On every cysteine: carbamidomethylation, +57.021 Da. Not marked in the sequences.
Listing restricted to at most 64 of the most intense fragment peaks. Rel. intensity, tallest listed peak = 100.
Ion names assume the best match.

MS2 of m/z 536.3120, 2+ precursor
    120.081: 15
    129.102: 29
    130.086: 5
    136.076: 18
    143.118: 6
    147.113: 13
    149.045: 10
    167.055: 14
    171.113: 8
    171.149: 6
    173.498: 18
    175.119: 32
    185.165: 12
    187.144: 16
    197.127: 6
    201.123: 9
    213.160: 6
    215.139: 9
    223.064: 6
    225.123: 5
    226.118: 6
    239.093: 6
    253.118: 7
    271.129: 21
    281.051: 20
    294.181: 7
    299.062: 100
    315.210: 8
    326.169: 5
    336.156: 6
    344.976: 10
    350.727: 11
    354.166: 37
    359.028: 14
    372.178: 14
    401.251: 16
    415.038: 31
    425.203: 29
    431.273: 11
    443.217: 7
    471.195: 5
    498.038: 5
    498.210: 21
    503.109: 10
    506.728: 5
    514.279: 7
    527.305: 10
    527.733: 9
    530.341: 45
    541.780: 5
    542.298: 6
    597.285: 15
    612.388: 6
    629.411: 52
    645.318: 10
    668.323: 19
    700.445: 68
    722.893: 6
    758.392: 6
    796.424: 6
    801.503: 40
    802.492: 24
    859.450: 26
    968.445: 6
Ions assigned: AV-CO internal at 143.12, AV internal at 171.11, y1 at 175.12, LT-CO internal at 187.14, LT-H2O internal at 197.13, LT internal at 215.14, b2-H2O at 253.12, b2 at 271.13, y5^2 at 315.21, y6^2 at 350.73, b3-H2O at 354.17, b3 at 372.18, y7^2 at 401.25, b4-H2O at 425.20, y3 at 431.27, b4 at 443.22, p-H2O^2 at 527.31, y4 at 530.34, y5-NH3 at 612.39, y5 at 629.41, y6 at 700.45, y7 at 801.50
Suggested sequence: [Formyl]-ELTAVVQKR (0.85); alternatively something unlisted (0.15)
Molecular formula: C46H82N14O15; Precursor error: +1.0 ppm; Bonds covered: 6 of 8; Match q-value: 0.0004; Taxon: Mus musculus; Measured neutral mass: 1070.609 Da; Residues whose order the peaks leave open: E1-L2, Q7-K8

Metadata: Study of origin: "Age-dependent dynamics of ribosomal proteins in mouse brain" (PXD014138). Sample: Mus musculus. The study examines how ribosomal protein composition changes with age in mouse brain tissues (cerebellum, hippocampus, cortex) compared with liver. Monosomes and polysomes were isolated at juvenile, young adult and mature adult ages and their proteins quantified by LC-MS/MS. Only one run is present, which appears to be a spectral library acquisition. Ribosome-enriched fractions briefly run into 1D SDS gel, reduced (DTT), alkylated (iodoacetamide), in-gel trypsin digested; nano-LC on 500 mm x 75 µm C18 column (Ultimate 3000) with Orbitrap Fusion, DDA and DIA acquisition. Experimental condition: strain: CD-1 IGS. Protease used: trypsin. MS instrument: Orbitrap Fusion.